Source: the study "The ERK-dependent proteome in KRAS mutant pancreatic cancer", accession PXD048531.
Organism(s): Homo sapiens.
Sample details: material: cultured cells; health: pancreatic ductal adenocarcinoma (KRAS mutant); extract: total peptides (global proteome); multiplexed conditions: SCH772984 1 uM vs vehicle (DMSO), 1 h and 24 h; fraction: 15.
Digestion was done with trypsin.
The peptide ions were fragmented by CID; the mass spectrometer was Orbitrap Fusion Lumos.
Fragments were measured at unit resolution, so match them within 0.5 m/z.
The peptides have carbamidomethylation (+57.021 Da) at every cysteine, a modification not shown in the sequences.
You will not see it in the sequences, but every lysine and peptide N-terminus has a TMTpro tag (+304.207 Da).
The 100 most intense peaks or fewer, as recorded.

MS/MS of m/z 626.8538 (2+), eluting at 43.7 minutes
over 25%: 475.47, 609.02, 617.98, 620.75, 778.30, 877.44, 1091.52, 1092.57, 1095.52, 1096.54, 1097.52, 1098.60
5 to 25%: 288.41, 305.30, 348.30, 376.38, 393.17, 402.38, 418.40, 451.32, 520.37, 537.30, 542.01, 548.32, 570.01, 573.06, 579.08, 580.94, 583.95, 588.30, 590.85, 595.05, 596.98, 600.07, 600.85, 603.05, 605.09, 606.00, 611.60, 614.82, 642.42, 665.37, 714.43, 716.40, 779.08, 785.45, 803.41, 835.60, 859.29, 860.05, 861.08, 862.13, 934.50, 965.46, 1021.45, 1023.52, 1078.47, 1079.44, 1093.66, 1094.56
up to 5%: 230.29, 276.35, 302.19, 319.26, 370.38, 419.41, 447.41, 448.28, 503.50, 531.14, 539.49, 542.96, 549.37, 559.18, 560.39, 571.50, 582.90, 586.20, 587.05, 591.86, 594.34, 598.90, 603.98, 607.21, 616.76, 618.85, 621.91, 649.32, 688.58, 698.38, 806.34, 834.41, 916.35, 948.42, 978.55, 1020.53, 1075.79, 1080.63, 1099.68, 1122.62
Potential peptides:
1. AVLQSMSGR (confidence 0.99)
Mods: only the fixed ones | Formula: C46[13C]7H94N14[15N]2O16S | Calculated monoisotopic mass: 1251.6930 Da | Precursor mass error: +0.0 ppm | Matched intensity: 26% | Precursor neutral mass: 1251.693 Da | Order not shown by the fragments: none
Fragment matches: parent-H2O 2+ = 617.98, y8 = 877.44, b2 = 475.47, y7 = 778.30, b1 = 376.38, b4 = 716.40, b3 = 588.30, y6 = 665.37, b5 = 803.41, b8 = 1078.47, b6 = 934.50, b7 = 1021.45, y5 = 537.30, b8 isotope = 1079.44, a1 = 348.30, b5-H2O = 785.45, y3-NH3 = 302.19, y3 = 319.26, a2 = 447.41, b4-H2O = 698.38